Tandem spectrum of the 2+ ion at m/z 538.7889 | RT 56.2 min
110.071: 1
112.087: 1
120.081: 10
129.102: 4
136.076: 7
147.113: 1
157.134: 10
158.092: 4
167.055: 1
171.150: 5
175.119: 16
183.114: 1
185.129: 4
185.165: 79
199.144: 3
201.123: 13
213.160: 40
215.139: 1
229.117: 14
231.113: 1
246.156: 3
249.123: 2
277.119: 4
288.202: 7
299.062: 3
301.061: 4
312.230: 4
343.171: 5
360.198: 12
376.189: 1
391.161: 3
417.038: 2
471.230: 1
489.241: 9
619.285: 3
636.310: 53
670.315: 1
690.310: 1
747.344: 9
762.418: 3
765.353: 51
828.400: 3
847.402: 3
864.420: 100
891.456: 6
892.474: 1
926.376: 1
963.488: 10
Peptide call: LVVEFENAR (0.99)
Modified residues: none
Explained intensity: 88%
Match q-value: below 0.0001
Stretches of unproven order: none
Labelled peaks:
110.071: 1 = unassigned
112.087: 1 = immonium R-NH3
120.081: 10 = immonium F
129.102: 4 = unassigned
136.076: 7 = unassigned
147.113: 1 = unassigned
157.134: 10 = unassigned
158.092: 4 = y1-NH3
167.055: 1 = unassigned
171.150: 5 = int(VV-CO)
175.119: 16 = y1
183.114: 1 = unassigned
185.129: 4 = unassigned
185.165: 79 = a2
199.144: 3 = int(VV)
201.123: 13 = int(VE-CO)
213.160: 40 = b2
215.139: 1 = unassigned
229.117: 14 = int(VE)
231.113: 1 = unassigned
246.156: 3 = y2
249.123: 2 = int(EF-CO)
277.119: 4 = int(EF)
288.202: 7 = unassigned
299.062: 3 = unassigned
301.061: 4 = unassigned
312.230: 4 = b3
343.171: 5 = y3-NH3
360.198: 12 = y3
376.189: 1 = int(VEF)
391.161: 3 = int(FEN)
417.038: 2 = unassigned
471.230: 1 = y4-H2O
489.241: 9 = y4
619.285: 3 = y5-NH3
636.310: 53 = y5
670.315: 1 = unassigned
690.310: 1 = unassigned
747.344: 9 = y6-H2O
762.418: 3 = unassigned
765.353: 51 = y6
828.400: 3 = unassigned
847.402: 3 = y7-NH3
864.420: 100 = y7
891.456: 6 = unassigned
892.474: 1 = unassigned
926.376: 1 = unassigned
963.488: 10 = y8

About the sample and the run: The sample was obtained from Solanum lycopersicum. Conditions of this sample: strain: Micro-Tom; material: stamens from 10 mm floral buds. Proteins were cut into peptides with trypsin. The measurements were made on Q Exactive.